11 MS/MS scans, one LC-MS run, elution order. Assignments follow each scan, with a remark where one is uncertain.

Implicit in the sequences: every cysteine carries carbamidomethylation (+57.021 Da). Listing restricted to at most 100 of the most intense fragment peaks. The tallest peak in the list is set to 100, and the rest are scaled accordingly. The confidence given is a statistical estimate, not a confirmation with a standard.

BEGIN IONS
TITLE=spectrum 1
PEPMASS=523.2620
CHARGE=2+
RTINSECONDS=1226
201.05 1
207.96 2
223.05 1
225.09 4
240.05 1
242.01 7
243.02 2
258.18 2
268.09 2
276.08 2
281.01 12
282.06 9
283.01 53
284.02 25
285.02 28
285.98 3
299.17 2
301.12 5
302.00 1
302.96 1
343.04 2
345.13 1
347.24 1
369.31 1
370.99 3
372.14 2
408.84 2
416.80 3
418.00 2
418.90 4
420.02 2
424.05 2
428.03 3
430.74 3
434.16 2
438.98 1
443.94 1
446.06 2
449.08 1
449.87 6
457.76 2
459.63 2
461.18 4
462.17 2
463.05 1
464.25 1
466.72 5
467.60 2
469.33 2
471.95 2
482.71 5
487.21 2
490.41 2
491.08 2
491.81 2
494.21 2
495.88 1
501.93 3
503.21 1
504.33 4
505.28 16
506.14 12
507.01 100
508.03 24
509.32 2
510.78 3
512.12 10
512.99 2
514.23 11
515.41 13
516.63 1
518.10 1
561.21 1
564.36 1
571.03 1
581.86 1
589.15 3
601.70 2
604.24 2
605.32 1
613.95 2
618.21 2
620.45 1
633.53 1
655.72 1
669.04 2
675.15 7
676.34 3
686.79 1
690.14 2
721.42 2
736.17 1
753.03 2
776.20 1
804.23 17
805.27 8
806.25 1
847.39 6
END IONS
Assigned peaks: [(276.08, "y2 +EK"), (505.28, "y4 +ND"), (675.15, "y6 +GL"), (804.23, "y7 +E"), (242.01, "b2 +IQ"), (370.99, "b3 +E"), (428.03, "b4 +G"), (225.09, "b2-NH3"), (514.23, "precursor-H2O^2"), (676.34, "y6 isotope"), (805.27, "y7 isotope")]
Assignment: IQEGLNDEK
Reliability: 0.85
Other possibilities: something unlisted, probability 0.15
Elemental formula: C43H72N12O18 | Matched intensity: 15% | Precursor neutral mass: 1044.509 Da | Order taken from the database: I1-Q2, N6-D7, E8-K9

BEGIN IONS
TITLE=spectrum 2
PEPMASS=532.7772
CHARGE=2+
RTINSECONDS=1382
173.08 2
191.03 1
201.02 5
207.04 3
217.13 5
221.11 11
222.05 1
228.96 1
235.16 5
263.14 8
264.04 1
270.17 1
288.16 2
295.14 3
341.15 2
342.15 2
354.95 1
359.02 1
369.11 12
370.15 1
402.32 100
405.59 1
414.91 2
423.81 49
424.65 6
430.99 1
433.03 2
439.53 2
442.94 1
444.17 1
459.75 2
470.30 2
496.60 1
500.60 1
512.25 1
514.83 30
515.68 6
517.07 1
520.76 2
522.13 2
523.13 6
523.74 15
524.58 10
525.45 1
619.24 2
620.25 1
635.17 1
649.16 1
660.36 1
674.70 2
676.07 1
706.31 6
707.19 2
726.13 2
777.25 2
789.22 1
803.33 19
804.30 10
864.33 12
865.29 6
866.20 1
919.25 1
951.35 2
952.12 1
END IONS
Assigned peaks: [(706.31, "y6"), (777.25, "y7 +A"), (864.33, "y8 +S"), (201.02, "b2 +LS"), (423.81, "y8-H2O^2"), (341.15, "b4-H2O"), (523.74, "precursor-H2O^2"), (707.19, "y6 isotope"), (865.29, "y8 isotope")]
Assignment: LSSASTELEK
Reliability: 0.95
Elemental formula: C44H77N11O19 | Matched intensity: 26% | Precursor neutral mass: 1063.540 Da | Order taken from the database: L1-S2, S5-K10

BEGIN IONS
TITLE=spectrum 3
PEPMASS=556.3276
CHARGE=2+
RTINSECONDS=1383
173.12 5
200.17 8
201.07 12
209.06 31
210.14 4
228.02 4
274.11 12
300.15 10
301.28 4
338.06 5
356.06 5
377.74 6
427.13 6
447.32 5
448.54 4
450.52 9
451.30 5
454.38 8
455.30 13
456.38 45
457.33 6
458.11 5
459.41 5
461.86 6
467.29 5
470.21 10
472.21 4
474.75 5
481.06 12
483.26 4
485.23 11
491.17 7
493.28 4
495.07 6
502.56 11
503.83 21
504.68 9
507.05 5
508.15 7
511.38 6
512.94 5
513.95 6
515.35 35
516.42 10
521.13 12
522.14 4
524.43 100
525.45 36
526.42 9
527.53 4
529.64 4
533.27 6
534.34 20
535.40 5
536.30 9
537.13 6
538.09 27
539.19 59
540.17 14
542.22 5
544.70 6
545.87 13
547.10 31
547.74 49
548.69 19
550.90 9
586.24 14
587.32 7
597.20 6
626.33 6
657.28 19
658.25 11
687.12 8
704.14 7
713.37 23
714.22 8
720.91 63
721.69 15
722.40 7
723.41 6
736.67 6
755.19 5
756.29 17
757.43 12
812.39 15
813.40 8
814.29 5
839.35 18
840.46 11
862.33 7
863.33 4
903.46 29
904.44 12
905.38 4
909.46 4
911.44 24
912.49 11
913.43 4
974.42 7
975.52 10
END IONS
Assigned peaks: [(454.38, "y4"), (626.33, "y6 +TA"), (713.37, "y7 +S"), (812.39, "y8 +V"), (911.44, "y9 +V"), (456.38, "y9^2"), (201.07, "b2 +TV"), (300.15, "b3 +V"), (173.12, "a2"), (547.74, "precursor-H2O^2"), (714.22, "y7 isotope"), (813.40, "y8 isotope"), (912.49, "y9 isotope")]
Assignment: TVVVSTAHGLK
Reliability: 0.90
Elemental formula: C49H86N14O15 | Matched intensity: 18% | Precursor neutral mass: 1110.641 Da | Order taken from the database: T1-V2, T6-A7, H8-K11

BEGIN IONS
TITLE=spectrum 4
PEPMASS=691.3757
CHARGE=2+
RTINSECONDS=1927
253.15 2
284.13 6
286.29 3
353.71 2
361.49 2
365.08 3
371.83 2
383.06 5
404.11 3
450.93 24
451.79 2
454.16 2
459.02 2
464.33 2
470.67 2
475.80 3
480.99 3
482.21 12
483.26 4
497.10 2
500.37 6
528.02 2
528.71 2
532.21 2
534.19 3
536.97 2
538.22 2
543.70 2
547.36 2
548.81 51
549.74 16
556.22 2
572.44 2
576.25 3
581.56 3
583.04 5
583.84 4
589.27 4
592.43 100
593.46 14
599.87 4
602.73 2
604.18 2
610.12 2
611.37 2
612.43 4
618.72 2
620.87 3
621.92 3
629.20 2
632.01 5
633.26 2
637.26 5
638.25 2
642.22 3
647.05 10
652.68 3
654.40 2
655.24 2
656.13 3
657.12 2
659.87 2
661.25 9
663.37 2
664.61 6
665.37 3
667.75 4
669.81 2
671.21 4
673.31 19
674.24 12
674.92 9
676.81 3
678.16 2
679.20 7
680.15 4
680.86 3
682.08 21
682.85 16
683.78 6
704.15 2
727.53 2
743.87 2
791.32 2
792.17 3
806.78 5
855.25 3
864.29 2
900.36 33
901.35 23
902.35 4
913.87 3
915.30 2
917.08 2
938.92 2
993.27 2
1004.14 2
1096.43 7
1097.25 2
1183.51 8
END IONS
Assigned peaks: [(404.11, "y3 +QTR"), (589.27, "y5 +NA"), (900.36, "y8 +PVD"), (450.93, "y8^2"), (1096.43, "y10 +PV"), (548.81, "y10^2"), (1183.51, "y11 +S"), (592.43, "y11^2"), (383.06, "b4"), (482.21, "b5 +V"), (365.08, "b4-H2O"), (682.08, "precursor-H2O^2"), (483.26, "b5 isotope"), (901.35, "y8 isotope"), (1097.25, "y10 isotope")]
Assignment: VVSPVPVDNAQTR
Reliability: 0.90
Elemental formula: C59H100N18O20 | Matched intensity: 48% | Precursor neutral mass: 1380.737 Da | Order taken from the database: P6-D8, N9-A10, Q11-R13

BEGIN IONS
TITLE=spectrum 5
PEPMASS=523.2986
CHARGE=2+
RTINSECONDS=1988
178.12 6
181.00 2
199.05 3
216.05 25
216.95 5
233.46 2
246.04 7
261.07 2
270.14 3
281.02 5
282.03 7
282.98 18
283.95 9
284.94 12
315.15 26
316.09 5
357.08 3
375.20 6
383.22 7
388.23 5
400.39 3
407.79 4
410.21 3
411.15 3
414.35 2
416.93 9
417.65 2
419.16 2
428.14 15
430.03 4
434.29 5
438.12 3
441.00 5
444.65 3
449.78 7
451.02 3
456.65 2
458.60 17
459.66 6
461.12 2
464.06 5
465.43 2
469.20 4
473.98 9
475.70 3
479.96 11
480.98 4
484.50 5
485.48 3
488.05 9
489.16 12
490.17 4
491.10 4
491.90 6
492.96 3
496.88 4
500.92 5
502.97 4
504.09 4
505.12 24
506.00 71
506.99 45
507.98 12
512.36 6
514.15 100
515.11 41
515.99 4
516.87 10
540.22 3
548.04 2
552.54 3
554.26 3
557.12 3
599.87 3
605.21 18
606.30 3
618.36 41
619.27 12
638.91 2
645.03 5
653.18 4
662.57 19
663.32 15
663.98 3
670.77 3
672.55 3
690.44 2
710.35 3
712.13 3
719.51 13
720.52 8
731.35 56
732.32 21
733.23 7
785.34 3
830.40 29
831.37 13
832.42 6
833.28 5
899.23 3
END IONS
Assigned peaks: [(388.23, "y3 +QIK"), (489.16, "y4 +T"), (618.36, "y5 +E"), (731.35, "y6 +L"), (830.40, "y7 +V"), (216.05, "b2 +TN"), (315.15, "b3 +V"), (428.14, "b4 +L"), (199.05, "b2-NH3"), (410.21, "b4-H2O"), (411.15, "b4-NH3"), (540.22, "b5-NH3"), (514.15, "precursor-H2O^2"), (490.17, "y4 isotope"), (619.27, "y5 isotope"), (732.32, "y6 isotope"), (831.37, "y7 isotope")]
Assignment: TNVLETQIK
Reliability: 0.85
Other possibilities: something unlisted, probability 0.15
Elemental formula: C45H80N12O16 | Matched intensity: 37% | Precursor neutral mass: 1044.583 Da | Order taken from the database: T1-N2, Q7-K9

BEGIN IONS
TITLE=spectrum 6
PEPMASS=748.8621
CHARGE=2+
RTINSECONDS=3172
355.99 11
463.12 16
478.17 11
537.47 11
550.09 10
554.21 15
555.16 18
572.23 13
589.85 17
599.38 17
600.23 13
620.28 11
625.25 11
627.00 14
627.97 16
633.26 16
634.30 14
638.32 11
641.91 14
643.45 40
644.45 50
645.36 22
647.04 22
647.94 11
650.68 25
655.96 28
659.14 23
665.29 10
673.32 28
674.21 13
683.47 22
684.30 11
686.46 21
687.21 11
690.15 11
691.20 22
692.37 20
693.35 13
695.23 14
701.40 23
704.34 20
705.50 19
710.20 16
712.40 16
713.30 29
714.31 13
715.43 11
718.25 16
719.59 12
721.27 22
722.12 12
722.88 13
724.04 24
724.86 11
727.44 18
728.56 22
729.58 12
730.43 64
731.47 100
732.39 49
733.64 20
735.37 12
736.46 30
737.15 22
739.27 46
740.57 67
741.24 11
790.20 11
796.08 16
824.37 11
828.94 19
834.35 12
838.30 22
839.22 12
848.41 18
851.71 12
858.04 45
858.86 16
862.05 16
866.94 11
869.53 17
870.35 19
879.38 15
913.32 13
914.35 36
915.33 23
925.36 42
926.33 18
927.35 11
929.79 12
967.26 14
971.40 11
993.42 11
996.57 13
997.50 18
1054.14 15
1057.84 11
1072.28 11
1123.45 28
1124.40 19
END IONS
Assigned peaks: [(463.12, "y3 +QCR"), (691.20, "y5 +DL"), (838.30, "y6 +F"), (925.36, "y7 +S"), (572.23, "b6"), (659.14, "b7 +S"), (554.21, "b6-H2O"), (555.16, "b6-NH3"), (740.57, "precursor-NH3^2"), (839.22, "y6 isotope"), (926.33, "y7 isotope")]
Assignment: SVASNLSFDLQCR
Reliability: 0.70
Other possibilities: something unlisted, probability 0.30
Precursor neutral mass: 1495.710 Da

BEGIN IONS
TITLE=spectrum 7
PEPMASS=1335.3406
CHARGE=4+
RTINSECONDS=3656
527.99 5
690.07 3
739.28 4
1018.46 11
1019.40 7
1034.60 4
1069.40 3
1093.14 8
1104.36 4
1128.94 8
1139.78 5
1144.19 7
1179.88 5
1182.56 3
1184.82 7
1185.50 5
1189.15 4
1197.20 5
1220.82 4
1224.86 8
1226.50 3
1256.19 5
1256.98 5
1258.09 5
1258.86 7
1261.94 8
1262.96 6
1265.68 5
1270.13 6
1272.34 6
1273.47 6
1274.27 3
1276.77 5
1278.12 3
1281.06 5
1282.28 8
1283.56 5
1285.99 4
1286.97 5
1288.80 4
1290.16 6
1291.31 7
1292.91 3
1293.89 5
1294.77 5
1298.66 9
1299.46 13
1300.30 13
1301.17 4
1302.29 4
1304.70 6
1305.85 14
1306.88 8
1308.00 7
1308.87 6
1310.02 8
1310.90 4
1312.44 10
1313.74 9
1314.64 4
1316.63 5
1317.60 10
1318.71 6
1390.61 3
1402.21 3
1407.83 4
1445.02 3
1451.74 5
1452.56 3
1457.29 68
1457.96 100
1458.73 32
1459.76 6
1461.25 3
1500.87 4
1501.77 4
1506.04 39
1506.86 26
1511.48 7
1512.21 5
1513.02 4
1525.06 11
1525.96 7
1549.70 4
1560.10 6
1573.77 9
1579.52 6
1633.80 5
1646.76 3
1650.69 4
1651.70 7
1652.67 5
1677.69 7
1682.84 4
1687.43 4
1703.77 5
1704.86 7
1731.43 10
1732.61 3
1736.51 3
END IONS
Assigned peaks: no ion series assigned
Assignment: no confident match
Precursor neutral mass: 5337.333 Da

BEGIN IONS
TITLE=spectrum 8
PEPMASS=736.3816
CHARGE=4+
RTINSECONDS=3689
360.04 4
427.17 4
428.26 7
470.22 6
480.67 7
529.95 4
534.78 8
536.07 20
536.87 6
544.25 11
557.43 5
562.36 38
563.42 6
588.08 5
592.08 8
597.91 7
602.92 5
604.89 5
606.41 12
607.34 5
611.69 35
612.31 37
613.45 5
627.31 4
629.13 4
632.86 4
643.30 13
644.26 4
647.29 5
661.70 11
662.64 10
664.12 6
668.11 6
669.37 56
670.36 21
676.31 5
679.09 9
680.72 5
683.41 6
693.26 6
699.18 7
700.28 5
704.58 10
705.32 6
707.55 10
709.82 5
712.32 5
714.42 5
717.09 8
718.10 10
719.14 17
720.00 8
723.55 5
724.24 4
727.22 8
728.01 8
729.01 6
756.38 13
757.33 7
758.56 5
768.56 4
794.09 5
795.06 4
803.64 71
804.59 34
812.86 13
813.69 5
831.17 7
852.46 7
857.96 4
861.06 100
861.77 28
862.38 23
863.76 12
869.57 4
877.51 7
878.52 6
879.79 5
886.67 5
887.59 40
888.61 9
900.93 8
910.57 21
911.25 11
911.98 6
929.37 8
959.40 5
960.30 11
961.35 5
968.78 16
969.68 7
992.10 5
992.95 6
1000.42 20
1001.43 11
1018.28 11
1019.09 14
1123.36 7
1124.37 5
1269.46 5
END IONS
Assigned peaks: [(470.22, "y4"), (704.58, "y14^2"), (803.64, "y16^2 +PT"), (536.07, "y16^3"), (861.06, "y17^2 +D"), (910.57, "y18^2 +V"), (992.10, "y19^2 +Y"), (661.70, "y19^3"), (960.30, "b8"), (562.36, "b9^2 +Y"), (612.31, "b10^2 +V"), (669.37, "b11^2 +D"), (718.10, "b12^2 +P"), (961.35, "b8 isotope")]
Assignment: RPIDSVYEYVDPTPIASASIAQVHSAR
Reliability: 0.85
Other possibilities: something unlisted, probability 0.15
Elemental formula: C130H204N36O42 | Matched intensity: 35% | Precursor neutral mass: 2941.497 Da | Order taken from the database: R1-E8, P14-V23, H24-R27

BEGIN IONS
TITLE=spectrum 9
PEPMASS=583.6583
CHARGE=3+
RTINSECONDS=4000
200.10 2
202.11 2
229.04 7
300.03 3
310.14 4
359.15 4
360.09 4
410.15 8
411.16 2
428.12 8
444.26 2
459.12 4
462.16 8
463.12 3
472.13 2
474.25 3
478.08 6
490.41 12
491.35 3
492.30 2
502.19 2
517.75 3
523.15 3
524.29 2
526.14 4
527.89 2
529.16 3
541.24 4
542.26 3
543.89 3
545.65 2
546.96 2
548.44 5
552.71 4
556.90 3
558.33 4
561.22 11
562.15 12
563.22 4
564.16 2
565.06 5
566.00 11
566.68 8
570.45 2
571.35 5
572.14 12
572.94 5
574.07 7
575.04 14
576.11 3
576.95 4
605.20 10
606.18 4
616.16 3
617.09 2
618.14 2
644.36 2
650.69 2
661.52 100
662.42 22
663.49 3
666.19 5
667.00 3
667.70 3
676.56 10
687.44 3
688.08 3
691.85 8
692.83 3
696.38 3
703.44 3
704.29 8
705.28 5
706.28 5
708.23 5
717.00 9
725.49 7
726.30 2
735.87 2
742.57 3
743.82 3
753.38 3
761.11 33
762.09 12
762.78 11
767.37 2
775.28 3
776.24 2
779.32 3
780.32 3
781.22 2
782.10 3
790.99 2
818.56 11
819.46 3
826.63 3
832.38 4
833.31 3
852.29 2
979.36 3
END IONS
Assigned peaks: no ion series assigned
Assignment: not identified
Precursor neutral mass: 1747.953 Da

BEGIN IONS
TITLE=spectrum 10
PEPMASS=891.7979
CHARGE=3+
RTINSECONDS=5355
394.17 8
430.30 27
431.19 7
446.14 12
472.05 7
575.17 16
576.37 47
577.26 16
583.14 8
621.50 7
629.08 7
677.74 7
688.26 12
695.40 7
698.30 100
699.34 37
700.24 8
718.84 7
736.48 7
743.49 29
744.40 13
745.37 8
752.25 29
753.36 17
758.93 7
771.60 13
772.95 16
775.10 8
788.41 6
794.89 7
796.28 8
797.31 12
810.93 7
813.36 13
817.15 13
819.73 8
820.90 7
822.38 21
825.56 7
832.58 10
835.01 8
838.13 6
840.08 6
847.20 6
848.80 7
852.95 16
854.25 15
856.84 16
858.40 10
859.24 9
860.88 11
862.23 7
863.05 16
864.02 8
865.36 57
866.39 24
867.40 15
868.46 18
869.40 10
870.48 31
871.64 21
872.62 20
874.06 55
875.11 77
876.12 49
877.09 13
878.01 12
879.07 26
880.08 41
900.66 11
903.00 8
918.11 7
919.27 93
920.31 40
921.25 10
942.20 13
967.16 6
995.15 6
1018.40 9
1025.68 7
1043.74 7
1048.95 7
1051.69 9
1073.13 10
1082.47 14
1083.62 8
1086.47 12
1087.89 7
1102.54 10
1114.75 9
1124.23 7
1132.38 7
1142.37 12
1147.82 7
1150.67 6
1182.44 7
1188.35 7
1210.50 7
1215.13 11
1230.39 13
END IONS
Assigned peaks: no ion series assigned
Assignment: unidentified
Precursor neutral mass: 2672.372 Da

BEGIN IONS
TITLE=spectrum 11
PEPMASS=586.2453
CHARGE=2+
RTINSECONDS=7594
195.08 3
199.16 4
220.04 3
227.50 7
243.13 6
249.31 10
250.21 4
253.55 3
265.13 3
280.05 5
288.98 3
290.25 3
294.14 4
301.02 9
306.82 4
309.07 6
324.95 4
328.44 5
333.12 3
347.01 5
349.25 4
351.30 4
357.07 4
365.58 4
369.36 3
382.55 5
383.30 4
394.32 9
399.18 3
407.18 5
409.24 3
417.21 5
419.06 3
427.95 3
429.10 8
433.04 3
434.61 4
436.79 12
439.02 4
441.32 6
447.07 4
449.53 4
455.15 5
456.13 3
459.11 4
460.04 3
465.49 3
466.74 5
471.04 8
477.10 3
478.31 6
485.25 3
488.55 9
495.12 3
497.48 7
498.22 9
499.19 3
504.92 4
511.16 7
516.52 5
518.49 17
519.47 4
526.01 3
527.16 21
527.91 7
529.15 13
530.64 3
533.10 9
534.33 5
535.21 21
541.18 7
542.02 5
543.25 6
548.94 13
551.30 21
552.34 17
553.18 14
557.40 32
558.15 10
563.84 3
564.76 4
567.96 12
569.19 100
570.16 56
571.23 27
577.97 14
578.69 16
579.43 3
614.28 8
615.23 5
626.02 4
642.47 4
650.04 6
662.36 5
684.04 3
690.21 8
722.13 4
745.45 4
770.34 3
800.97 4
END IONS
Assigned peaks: no ion series assigned
Assignment: unidentified
Precursor neutral mass: 1170.476 Da

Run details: The enzyme used for digestion was trypsin. Fragmentation was done with CID. Fragment m/z values are accurate only to about 0.5.